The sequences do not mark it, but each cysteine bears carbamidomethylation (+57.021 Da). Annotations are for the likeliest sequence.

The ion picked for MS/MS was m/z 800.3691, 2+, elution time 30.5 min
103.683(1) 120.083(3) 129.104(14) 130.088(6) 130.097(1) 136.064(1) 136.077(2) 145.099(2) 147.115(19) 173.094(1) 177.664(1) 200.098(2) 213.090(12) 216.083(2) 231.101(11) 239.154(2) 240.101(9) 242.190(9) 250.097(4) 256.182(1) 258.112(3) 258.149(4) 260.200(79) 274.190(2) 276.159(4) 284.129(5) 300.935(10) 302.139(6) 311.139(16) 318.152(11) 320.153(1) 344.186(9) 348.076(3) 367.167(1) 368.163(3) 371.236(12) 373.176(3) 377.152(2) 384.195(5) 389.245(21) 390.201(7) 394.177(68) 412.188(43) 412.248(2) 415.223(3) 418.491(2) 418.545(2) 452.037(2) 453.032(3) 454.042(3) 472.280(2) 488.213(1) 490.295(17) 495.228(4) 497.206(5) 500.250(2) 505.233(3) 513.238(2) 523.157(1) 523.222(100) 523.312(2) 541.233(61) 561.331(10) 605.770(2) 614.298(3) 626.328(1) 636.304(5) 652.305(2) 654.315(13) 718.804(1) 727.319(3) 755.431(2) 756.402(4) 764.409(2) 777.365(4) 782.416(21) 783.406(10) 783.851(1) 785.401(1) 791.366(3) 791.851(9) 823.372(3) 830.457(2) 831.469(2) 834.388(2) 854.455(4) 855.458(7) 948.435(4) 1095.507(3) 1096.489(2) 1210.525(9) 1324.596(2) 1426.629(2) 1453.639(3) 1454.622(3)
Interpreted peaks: 147.115 -> y1+; 276.159 -> y2+; 390.201 -> y3+; 505.233 -> y4+; 652.305 -> y5+; 823.372 -> y7+; 412.188 -> y7++; 256.182 -> b2+; 500.250 -> b4+; 614.298 -> b5+; 777.365 -> b6+; 834.388 -> b7+; 948.435 -> b8+; 1095.507 -> b9+; 1210.525 -> b10+; 605.770 -> b10++; 727.319 -> b12++; 129.104 -> y1-H2O+; 130.088 -> y1-NH3+; 258.149 -> y2-H2O+; 373.176 -> y3-NH3+; 239.154 -> b2-NH3+; 718.804 -> b12-NH3++; 791.366 -> parent-H2O++; 791.851 -> parent-NH3++; 120.083 -> immonium F; 136.077 -> immonium Y
Ranking:
#1 VRDENYGNFDNEK, probability 0.99
Modifications: none
Formula: C67H98N20O26
Theoretical neutral mass: 1598.6961 Da
Precursor error: +17.2 ppm
Source protein: Transglutaminase family protein (RAK27_00225, A0AAW9JTR6)
Precursor neutral mass: 1598.724 Da
Cleavage: one end was not made by the enzyme
Stretches of unproven order: V1-R2, D3-E4

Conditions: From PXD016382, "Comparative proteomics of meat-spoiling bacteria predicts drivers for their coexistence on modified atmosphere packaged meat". Recorded for this sample: material: bacterial cells; medium: meat simulation medium; time: exponential growth phase. Digest: trypsin. Spectra from Q Exactive HF-X, fragmentation method HCD.